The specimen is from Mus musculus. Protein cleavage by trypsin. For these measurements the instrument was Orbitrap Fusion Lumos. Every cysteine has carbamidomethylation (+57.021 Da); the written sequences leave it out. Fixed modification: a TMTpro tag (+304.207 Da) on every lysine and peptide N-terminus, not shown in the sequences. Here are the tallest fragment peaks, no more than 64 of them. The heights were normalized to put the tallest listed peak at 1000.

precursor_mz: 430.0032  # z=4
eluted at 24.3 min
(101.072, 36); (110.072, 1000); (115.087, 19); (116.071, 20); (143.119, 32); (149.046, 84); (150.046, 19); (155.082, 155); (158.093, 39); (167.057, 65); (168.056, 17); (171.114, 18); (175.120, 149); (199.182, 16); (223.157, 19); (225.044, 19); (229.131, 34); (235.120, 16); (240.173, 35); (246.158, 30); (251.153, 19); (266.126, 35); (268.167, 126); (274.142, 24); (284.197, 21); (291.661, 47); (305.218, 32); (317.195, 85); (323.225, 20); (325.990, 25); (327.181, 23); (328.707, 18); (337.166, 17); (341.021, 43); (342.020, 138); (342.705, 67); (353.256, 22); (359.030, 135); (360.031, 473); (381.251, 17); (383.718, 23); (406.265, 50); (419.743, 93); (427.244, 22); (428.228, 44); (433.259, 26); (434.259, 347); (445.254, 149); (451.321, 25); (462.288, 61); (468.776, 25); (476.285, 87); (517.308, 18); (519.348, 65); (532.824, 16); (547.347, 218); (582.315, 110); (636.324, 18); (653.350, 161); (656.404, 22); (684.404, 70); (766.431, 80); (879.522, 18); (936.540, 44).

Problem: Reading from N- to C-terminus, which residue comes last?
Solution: R, arginine.

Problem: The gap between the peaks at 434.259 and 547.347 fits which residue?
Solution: A residue mass of 113.084, that of leucine or isoleucine (L/I), matches the observed gap of 113.088.

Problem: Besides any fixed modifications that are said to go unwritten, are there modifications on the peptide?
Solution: None to report.

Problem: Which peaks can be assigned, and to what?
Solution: 175.12 -> y1 | 246.16 -> y2 | 317.20 -> y3 | 445.25 -> y4 | 582.32 -> y5 | 291.66 -> y5²⁺ | 653.35 -> y6 | 327.18 -> y6²⁺ | 766.43 -> y7 | 383.72 -> y7²⁺ | 879.52 -> y8 | 936.54 -> y9 | 468.78 -> y9²⁺ | 517.31 -> y10²⁺ | 434.26 -> b1 | 547.35 -> b2 | 684.40 -> b3 | 342.71 -> b3²⁺ | 419.74 -> b5²⁺ | 476.29 -> b6²⁺ | 532.82 -> b7²⁺ | 158.09 -> y1-NH3 | 229.13 -> y2-NH3 | 427.24 -> y4-H2O | 428.23 -> y4-NH3 | 636.32 -> y6-NH3 | 406.27 -> a1 | 519.35 -> a2 | 656.40 -> a3 | 143.12 -> int GL-CO | 155.08 -> int PG | 171.11 -> int GL | 223.16 -> int LH-CO | 235.12 -> int HP | 251.15 -> int LH | 266.13 -> int HQ | 268.17 -> int PGL | 284.20 -> int GLL | 337.17 -> int AHQ | 381.25 -> int PGLL | 101.07 -> immonium Q | 110.07 -> immonium H | 305.22 -> whole tag

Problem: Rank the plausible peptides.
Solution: ELHPGLLAHQAAR [0.99]

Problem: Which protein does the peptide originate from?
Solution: Arf-GAP with coiled-coil, ANK repeat and PH domain-containing protein (Acap3, Q6NXL5), residues 663 to 675.

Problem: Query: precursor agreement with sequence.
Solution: Calculation gives m/z 430.0012, hence an error of +4.7 ppm.

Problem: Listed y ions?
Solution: y1, y2, y3, y4, y5, y6, y7, y8, y9 and y10.

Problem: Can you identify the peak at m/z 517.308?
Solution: The ion y10²⁺ accounts for m/z 517.308: the last 10 residues (PGLLAHQAAR), charge 2+.